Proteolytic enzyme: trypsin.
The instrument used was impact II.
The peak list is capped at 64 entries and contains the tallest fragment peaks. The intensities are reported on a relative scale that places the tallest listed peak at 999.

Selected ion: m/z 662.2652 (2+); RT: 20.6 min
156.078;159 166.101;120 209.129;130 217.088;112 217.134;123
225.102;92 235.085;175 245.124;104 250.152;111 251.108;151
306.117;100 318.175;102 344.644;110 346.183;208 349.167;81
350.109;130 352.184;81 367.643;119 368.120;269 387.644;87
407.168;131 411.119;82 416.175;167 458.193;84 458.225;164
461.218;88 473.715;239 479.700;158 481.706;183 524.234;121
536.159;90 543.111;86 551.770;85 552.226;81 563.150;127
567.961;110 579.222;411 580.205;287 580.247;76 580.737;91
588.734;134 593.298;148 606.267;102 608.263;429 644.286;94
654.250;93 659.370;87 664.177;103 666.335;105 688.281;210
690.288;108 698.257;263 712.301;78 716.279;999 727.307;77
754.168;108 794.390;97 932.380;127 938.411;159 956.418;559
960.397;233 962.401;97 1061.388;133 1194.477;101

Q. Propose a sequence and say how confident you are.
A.
  DDHPNHPFTDE: 0.99

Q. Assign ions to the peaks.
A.
716.279	b6+
956.418	y8+
608.263	y5+
579.222	b5+
368.120	b3+
698.257	b6-H2O+
960.397	b8+
688.281	a6+
938.411	y8-H2O+
588.734	b10++
407.168	b7++
350.109	b3-H2O+
727.307	y6-H2O+

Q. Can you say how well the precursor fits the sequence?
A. Theoretical m/z = 662.2655, thus error = -0.4 ppm.

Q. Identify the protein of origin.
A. 3-alpha-hydroxysteroid dehydrogenase (Akr1c9, P23457), residues 312 to 322.

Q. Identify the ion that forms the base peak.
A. Assignment for m/z 716.279: b6+, i.e. the first 6 residues (DDHPNH), charge 1+.

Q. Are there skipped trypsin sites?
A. None were missed.